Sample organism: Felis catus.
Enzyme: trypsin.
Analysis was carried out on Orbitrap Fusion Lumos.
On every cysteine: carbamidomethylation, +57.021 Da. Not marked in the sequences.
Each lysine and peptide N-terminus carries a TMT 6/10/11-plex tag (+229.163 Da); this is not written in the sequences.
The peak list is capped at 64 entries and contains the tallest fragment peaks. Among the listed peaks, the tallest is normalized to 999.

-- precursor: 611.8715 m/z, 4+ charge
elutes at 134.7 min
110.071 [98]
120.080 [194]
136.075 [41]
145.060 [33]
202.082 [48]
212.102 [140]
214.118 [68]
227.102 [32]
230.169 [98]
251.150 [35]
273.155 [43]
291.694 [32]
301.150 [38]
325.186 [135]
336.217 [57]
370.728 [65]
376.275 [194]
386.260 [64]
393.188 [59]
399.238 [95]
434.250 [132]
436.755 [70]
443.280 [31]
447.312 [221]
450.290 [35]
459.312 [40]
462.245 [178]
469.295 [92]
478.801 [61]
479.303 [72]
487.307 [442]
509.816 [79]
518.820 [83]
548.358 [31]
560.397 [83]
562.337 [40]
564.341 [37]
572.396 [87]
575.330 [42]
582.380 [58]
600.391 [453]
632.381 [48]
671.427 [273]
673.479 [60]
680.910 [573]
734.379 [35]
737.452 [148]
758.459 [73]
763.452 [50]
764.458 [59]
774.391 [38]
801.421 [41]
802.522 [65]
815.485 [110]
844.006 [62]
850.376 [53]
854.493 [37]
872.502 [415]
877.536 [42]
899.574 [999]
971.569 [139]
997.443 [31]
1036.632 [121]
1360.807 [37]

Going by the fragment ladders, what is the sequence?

The neutral mass calculated from the precursor m/z 611.8715 and charge 4+ is 2443.457 Da.

y series, C-terminal end first, starting from the mass of water plus a proton (19.018):
y1 376.275: +357.257 = K(+229.16)
y2 447.312: +71.037 = A
y3 560.397: +113.085 = L/I
y4 673.479: +113.082 = L/I
y5 802.522: +129.043 = E
y6 899.574: +97.052 = P
y7 1036.632: +137.058 = H
y? 1360.807: +324.175 = an unassigned stretch
From: last y ion; to: whole peptide (MH+); difference: 1083.66 = an unassigned stretch

For the b series, read from the N-terminus and start from a proton (1.007):
b? 386.260: +385.253 = a gap, perhaps R, or G + V, after taking off the terminal +229.16
b? 487.307: +101.047 = T
b? 600.391: +113.084 = L/I
b? 671.427: +71.036 = A
b? 758.459: +87.032 = S
b? 815.485: +57.026 = G
b? 872.502: +57.017 = G
b? 971.569: +99.067 = V

Between the cleavages of b 971.569 and y 1360.807, by the precursor mass: 113.10 = L/I

Combined: [385.253 Da]TLASGGVL[324.175 Da]HPELLAK. These steps give only the mass of each gap. L is written for L/I.

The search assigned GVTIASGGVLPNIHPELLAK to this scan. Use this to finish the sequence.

[TMT6plex]-GV weighs 385.253, for the gap of 385.253.
PNI weighs 324.180, for the gap of 324.175.
Whole peptide: calculated 2443.457 Da, measured 2443.457.

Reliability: very high
Fragment ions: 110.071 [Imm-H], 145.060 [internal-SG], 202.082 [internal-SGG], 212.102 [internal-PN], 214.118 [internal-GGV], 227.102 [internal-PE], 230.169 [intact tag], 251.150 [internal-IH], 301.150 [internal-SGGV], 325.186 [internal-LPN], 376.275 [y1], 386.260 [b2], 447.312 [y2], 450.290 [y6^2+], 459.312 [a3], 462.245 [internal-PNIH], 469.295 [b3-H2O], 487.307 [b3], 509.816 [y7-H2O^2+], 518.820 [y7^2+], 560.397 [y3], 572.396 [a4], 582.380 [b4-H2O], 600.391 [b4], 632.381 [y9^2+], 671.427 [b5], 673.479 [y4], 680.910 [y10^2+], 737.452 [y11^2+], 758.459 [b6], 802.522 [y5], 815.485 [b7], 844.006 [y14^2+], 854.493 [b8-H2O], 872.502 [b8], 899.574 [y6], 971.569 [b9], 1036.632 [y7], 1360.807 [y10]